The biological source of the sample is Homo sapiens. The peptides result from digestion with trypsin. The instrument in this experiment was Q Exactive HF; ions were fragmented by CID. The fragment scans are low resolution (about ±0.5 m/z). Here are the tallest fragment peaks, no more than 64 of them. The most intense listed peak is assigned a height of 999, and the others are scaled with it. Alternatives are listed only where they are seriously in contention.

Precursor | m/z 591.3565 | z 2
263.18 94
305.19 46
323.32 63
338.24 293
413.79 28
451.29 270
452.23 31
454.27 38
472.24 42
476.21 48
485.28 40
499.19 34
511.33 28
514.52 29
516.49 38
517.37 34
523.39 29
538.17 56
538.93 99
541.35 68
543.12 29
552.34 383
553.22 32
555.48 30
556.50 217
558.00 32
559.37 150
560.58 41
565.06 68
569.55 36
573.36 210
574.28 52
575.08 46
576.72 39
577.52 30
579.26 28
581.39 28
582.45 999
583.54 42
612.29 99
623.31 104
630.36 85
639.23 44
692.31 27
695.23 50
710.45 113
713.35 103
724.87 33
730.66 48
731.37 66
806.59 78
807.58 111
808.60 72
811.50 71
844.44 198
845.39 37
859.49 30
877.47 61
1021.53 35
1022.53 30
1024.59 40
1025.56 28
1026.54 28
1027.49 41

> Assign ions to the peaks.
  451.29 y1+
  452.23 y1+ iso1
  454.27 b5-H2O+
  472.24 b5+
  485.28 y7++
  541.35 b6-H2O+
  552.34 y2+
  553.22 y2+ iso1
  559.37 b6+
  582.45 precursor-H2O++
  612.29 b7-H2O+
  623.31 y3+
  630.36 b7+
  710.45 y4+
  713.35 b8-H2O+
  731.37 b8+
  811.50 y5+

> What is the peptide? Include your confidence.
VLSATSATK[TMTpro]
Estimated confidence: secure

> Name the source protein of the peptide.
Exosome complex component 10 (EXOSC10, Q01780), residues 11 to 19.

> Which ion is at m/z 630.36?
Ion: b7+. m/z: 630.36. Corresponds to the first 7 residues (VLSATSA), charge 1+.